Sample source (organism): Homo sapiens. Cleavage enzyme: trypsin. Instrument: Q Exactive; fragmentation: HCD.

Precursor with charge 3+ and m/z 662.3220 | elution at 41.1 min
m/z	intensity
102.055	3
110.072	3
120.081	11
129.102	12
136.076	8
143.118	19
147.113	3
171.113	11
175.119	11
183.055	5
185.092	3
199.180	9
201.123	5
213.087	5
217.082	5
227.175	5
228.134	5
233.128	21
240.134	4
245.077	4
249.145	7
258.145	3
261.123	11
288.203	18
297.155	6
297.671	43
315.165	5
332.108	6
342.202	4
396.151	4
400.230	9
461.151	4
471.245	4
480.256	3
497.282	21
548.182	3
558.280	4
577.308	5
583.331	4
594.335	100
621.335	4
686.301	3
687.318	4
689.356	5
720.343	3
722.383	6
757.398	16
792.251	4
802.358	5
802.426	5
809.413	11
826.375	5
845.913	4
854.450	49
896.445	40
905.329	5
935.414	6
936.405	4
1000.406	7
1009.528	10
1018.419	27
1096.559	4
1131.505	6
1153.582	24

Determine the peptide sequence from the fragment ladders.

In neutral form, the 3+ precursor at m/z 662.3220 has a mass of 1983.944 Da.

y series, C-terminal residue first, counted from water plus a proton (19.018):
y1 175.119: +156.101 = R
y3 400.230: +225.111 = a gap (could be P + Q, in either order)
y4 497.282: +97.052 = P
y5 594.335: +97.053 = P
y6 757.398: +163.063 = Y
y7 854.450: +97.052 = P
Intact peptide (MH+) less the final y ion: 1130.50 = an unassigned stretch

From a start of one proton (1.007), the b ions read from the N-terminal end:
b2 227.175: +226.168 = possibly L/I + L/I
b3 342.202: +115.027 = D
b4 471.245: +129.043 = E
b5 558.280: +87.035 = S
b6 687.318: +129.038 = E
b 1018.419: +331.101 = an unassigned stretch
b 1131.505: +113.086 = L/I

Reading, N- to C-terminus: <gap 226.168>DESE<gap 331.101>LPYPP<gap 225.111>R (unresolved stretches are given as masses). L = Leu or Ile.

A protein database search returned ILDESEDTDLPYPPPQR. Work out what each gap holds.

226.168 Da is IL, whose residues add up to 226.168.
331.101 Da is DTD, whose residues add up to 331.102.
225.111 Da is PQ, whose residues add up to 225.111.
Total: 1983.943 Da calculated, 1983.944 Da from the precursor.

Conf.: 0.99
Interpreted peaks: 175.119 is y(1); 400.230 is y(3); 497.282 is y(4); 249.145 is y(4)++; 594.335 is y(5); 297.671 is y(5)++; 757.398 is y(6); 854.450 is y(7); 227.175 is b(2); 342.202 is b(3); 471.245 is b(4); 558.280 is b(5); 687.318 is b(6); 1018.419 is b(9); 1131.505 is b(10); 480.256 is y(4)-NH3; 577.308 is y(5)-NH3; 1000.406 is b(9)-H2O; 199.180 is a(2); 217.082 is internal ES; 233.128 is internal PY-CO; 245.077 is internal DE; 261.123 is internal PY; 332.108 is internal DES; 461.151 is internal DESE; 102.055 is Imm-E; 136.076 is Imm-Y